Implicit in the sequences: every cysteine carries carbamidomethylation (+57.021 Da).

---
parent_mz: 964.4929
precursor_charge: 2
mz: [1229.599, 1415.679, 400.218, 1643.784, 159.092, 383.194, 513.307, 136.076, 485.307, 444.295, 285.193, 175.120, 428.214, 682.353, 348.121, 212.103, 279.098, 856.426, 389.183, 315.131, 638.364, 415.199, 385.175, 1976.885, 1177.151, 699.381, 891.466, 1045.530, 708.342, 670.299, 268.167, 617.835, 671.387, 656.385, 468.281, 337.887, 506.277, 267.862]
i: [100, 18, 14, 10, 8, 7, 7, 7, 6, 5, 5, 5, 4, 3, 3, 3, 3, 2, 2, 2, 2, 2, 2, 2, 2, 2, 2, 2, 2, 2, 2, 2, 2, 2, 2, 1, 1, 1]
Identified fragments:
| m/z | ion |
|---|---|
| 159.092 | imm(W) |
| 175.120 | y1 |
| 268.167 | b2-17 |
| 285.193 | b2 |
| 383.194 | b3-17 |
| 400.218 | b3 |
| 415.199 | int(DLW) |
| 444.295 | y4 |
| 485.307 | a4 |
| 513.307 | b4 |
| 671.387 | a5 |
| 682.353 | b5-17 |
| 699.381 | b5 |
| 708.342 | y12(2+) |
| 1045.530 | y9 |
| 1229.599 | y11 |
| 1415.679 | y12 |
| 1643.784 | y14 |
Putative peptide: LK[Carbamyl]DLWPSDEEIDAVVR, 35%; alternatively none of these, 65%
Neutral mass: 1926.971 Da

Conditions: The sample analysed here came from Pseudomonas aeruginosa BWHPSA046. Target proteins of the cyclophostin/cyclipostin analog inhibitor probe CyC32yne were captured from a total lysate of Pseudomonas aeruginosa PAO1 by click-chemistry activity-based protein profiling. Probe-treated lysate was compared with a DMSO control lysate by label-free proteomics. Sample conditions: strain: PAO1; material: total cell lysate; extract: streptavidin enrichment of desthiobiotin-clicked proteins. Protein digestion was performed with trypsin. These spectra were measured on Q Exactive Plus. The software merged each recognised isotope cluster into one peak at charge 1.